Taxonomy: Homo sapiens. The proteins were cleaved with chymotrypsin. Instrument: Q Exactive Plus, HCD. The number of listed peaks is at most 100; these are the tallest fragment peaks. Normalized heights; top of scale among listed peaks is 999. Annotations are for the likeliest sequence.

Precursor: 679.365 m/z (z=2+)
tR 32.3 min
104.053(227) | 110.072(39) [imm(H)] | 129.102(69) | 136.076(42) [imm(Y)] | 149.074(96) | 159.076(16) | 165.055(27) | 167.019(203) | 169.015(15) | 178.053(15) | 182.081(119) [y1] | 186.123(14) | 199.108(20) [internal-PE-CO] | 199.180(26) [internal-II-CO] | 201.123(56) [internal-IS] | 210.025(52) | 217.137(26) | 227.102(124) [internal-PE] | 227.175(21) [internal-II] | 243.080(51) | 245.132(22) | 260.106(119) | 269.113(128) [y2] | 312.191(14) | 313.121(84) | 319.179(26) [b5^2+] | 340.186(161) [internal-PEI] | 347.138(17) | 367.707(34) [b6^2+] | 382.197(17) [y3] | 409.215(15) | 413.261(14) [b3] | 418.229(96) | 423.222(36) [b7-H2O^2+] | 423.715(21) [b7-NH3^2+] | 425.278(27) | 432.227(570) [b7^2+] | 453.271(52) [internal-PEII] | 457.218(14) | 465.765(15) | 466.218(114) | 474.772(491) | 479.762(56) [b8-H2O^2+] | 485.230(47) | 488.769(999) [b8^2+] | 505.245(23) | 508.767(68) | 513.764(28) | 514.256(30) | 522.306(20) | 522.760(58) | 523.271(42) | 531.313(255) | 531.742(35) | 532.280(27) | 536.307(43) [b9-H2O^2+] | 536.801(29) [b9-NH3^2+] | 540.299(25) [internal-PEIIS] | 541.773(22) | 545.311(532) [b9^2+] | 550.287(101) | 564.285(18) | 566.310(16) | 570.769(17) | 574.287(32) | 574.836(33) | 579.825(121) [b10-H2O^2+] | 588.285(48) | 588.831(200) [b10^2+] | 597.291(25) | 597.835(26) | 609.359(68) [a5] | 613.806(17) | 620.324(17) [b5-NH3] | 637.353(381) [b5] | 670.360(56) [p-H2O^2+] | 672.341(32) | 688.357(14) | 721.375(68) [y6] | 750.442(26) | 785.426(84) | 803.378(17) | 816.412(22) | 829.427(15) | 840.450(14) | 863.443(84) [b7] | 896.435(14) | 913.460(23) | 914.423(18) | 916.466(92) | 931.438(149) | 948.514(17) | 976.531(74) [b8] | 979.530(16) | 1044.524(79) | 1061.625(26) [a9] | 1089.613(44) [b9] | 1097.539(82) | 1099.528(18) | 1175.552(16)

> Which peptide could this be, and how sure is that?
RKQSHPEIISY (prob. 99%)

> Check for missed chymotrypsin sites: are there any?
The peptide contains none.

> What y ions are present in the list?
y1, y2, y3 and y6.